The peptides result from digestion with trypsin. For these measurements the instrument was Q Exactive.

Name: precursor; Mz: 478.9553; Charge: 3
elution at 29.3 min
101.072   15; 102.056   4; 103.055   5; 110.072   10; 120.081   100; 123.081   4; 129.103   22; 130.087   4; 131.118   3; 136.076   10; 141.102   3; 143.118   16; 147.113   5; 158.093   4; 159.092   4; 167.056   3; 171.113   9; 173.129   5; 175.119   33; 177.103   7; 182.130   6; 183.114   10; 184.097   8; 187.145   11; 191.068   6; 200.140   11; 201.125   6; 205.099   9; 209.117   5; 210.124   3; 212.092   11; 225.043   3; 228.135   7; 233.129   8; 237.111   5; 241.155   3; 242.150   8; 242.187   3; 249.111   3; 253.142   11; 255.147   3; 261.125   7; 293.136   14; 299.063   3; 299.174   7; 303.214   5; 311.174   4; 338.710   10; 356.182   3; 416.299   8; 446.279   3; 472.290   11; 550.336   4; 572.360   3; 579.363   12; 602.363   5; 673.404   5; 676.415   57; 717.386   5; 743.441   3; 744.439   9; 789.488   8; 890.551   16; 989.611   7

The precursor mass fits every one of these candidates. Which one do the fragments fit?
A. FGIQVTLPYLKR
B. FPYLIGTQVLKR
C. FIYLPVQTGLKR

A - FGIQVTLPYLKR. The number of matched b and y ions is 10 for A, 3 for B and 3 for C.

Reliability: 0.99
Fragment ions: imm. Q = 101.072, imm. F = 120.081, imm. Y = 136.076, internal GI-CO = 143.118, y1-NH3+ = 158.093, internal GI = 171.113, internal VT-CO = 173.129, y1+ = 175.119, a2+ = 177.103, internal VT-H2O = 183.114, y3-NH3++ = 200.140, internal VT = 201.125, b2+ = 205.099, internal QV = 228.135, internal PY-CO = 233.129, internal IQ = 242.150, internal LK = 242.187, internal PY = 261.125, internal GIQ = 299.174, y2+ = 303.214, y5++ = 338.710, y3+ = 416.299, y9-H2O++ = 550.336, y4+ = 579.363, y5+ = 676.415, y6+ = 789.488, y7+ = 890.551, y8+ = 989.611